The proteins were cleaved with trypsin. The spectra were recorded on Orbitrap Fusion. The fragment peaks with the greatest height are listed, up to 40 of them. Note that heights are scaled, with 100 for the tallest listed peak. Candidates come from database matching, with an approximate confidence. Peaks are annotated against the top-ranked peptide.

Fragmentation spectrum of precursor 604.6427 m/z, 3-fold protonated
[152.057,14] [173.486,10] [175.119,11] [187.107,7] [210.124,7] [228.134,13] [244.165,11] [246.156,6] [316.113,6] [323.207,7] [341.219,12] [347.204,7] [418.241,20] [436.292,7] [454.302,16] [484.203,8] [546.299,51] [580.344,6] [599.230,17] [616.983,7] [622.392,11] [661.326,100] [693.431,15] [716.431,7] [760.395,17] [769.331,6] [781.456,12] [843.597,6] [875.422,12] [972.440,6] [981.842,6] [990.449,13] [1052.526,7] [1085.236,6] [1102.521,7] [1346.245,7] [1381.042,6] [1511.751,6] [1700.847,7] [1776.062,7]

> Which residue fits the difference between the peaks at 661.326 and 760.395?
The spacing comes out at 99.069. That corresponds to valine (V), residue mass 99.068.

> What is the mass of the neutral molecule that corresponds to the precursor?
(m/z − 1.00728) × 3 = 1810.906 Da.

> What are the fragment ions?
y7 661.326
y6 546.299
y4 418.241
internal PAAEDD 599.230
y8 760.395
b4 454.302
b7 693.431
y10 990.449
b2 228.134
b3 341.219
y9 875.422
b6 622.392
y1 175.119
internal PAAED 484.203
b2-18 210.124
b10 1052.526
b4-18 436.292
b3-18 323.207
y3 347.204
internal AED 316.113
y2 246.156
y10-18 972.440

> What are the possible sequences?
#1 QVLLPAAEDDVDGAATAR (99%)